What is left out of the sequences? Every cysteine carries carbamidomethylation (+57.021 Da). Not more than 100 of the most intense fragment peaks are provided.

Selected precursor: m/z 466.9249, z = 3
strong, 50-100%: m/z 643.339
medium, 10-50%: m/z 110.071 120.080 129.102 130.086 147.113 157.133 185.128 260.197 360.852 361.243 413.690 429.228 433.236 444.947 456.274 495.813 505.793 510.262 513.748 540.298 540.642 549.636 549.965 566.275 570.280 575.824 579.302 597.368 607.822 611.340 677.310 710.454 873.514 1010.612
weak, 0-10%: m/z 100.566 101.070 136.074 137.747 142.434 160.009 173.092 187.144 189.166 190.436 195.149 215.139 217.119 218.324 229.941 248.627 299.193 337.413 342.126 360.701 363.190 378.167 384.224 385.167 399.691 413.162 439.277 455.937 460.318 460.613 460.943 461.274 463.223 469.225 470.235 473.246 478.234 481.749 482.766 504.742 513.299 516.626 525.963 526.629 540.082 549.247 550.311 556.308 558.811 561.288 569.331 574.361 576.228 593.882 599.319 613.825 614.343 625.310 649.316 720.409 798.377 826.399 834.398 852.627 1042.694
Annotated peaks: 147.113 -> y1 +K, 260.197 -> y2 +L, 361.243 -> y3 +T, 460.318 -> y4 +V, 597.368 -> y5 +H, 299.193 -> y5++, 710.454 -> y6 +L, 873.514 -> y7 +Y, 505.793 -> y8++ +H, 579.302 -> y9++ +M[Oxidation], 607.822 -> y10++ +G, 643.339 -> y11++ +A, 429.228 -> y11+++, 185.128 -> b2 +LA, 470.235 -> b8++, 570.280 -> b10++ +VT, 129.102 -> y1-H2O, 130.086 -> y1-NH3, 575.824 -> y10-CH4SO++, 611.340 -> y11-CH4SO++, 625.310 -> b6-CH4SO, 561.288 -> b10-H2O++, 157.133 -> a2, 187.144 -> internal-TL-CO, 215.139 -> internal-TL, 413.162 -> internal-AGM[Oxidation]H, 110.071 -> imm. H, 136.074 -> imm. Y
Candidates:
* LAGM[Oxidation]HYLHVTLK, probability 99%
PTMs: oxidation on M4 | Theoretical neutral mass: 1397.7489 Da | Precursor mass error: +2.8 ppm | Intensity explained: 52% | Source protein: Ras GTPase-activating protein 3 (RASA3, Q14644) | Position in protein: 386-397 | Protein's organism: Homo sapiens | Precursor neutral mass: 1397.753 Da

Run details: Species sampled: Homo sapiens. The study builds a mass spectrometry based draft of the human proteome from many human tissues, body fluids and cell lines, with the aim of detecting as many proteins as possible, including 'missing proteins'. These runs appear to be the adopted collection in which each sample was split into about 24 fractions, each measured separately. Proteolysis was carried out with trypsin. The spectra were recorded with HCD fragmentation.